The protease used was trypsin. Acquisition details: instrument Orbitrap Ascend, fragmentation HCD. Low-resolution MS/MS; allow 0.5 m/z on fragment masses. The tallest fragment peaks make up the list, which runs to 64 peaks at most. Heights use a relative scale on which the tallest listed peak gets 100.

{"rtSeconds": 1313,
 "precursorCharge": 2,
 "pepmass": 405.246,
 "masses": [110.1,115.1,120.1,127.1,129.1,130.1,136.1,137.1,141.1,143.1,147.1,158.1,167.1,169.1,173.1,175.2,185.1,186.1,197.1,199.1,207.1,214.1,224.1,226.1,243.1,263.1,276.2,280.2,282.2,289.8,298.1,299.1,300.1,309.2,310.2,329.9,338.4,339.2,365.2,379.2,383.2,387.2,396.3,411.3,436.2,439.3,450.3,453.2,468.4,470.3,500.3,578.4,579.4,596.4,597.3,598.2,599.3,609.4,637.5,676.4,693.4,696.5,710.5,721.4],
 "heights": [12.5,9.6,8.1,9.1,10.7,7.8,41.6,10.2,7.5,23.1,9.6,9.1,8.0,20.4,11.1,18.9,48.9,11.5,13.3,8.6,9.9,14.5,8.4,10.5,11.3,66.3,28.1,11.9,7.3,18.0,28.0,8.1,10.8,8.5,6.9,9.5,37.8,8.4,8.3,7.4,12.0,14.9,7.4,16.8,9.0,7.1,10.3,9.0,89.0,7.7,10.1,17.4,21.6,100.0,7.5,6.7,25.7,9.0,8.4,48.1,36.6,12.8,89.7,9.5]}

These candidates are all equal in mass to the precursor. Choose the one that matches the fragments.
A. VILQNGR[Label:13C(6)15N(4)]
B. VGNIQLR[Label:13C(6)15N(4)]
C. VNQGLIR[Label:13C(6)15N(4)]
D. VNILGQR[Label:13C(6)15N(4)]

Answer C: VNQGLIR[Label:13C(6)15N(4)]. Match counts for b and y ions: 5 for A, 3 for B, 8 for C and 5 for D.

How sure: 0.99
Annotation: 185.1 is y1 +R[Label:13C(6)15N(4)], 298.1 is y2 +I, 411.3 is y3 +L, 468.4 is y4 +G, 596.4 is y5 +Q, 710.5 is y6 +N, 214.1 is b2 +VN, 167.1 is y1-H2O, 280.2 is y2-H2O, 693.4 is y6-NH3, 197.1 is b2-NH3, 396.3 is precursor-H2O(2+), 597.3 is y5 iso1